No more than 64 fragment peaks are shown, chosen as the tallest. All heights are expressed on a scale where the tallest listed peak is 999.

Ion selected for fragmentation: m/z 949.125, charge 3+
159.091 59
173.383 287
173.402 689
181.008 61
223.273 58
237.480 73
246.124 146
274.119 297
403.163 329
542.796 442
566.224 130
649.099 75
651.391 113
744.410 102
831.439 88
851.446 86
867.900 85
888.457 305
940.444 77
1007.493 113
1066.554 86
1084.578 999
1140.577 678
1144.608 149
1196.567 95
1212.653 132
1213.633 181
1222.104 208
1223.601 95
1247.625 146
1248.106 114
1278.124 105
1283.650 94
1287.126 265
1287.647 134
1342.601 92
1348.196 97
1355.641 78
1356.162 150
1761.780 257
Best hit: SWQ[Deamidated]YPAVGHTVN[Deamidated]GYAGAPVGSPIYHSK
Estimated probability: 90%
Modified residues: deamidation on Q3 and deamidation on N12 | Calculated mass: 2844.3507 Da | Protein match: Uncharacterized protein (FEAC_15460, A0A0D8FV03) | Protein positions: 41-67 | Neutral mass: 2844.353 Da
Interpreted peaks:
159.091 59 W immonium
173.383 287 n/a
173.402 689 n/a
181.008 61 n/a
223.273 58 n/a
237.480 73 n/a
246.124 146 a2
274.119 297 b2
403.163 329 b3
542.796 442 y10(2+)
566.224 130 b4
649.099 75 n/a
651.391 113 n/a
744.410 102 y6
831.439 88 y7
851.446 86 n/a
867.900 85 n/a
888.457 305 y8
940.444 77 n/a
1007.493 113 n/a
1066.554 86 y10-H2O
1084.578 999 y10
1140.577 678 y23(2+)
1144.608 149 n/a
1196.567 95 n/a
1212.653 132 y12
1213.633 181 n/a
1222.104 208 y24(2+)
1223.601 95 n/a
1247.625 146 n/a
1248.106 114 n/a
1278.124 105 y25-NH3(2+)
1283.650 94 n/a
1287.126 265 n/a
1287.647 134 n/a
1342.601 92 b12
1348.196 97 n/a
1355.641 78 n/a
1356.162 150 n/a
1761.780 257 b17

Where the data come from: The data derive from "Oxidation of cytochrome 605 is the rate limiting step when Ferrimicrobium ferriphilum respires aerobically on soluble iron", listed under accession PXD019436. Sample from Ferrimicrobium acidiphilum DSM 19497. Conditions of this sample: run type: fraction series; strain: DSM 19497; material: cells; fraction: basic reverse phase fraction 11. Protein digestion was performed with trypsin. These are HCD spectra acquired on Orbitrap Fusion.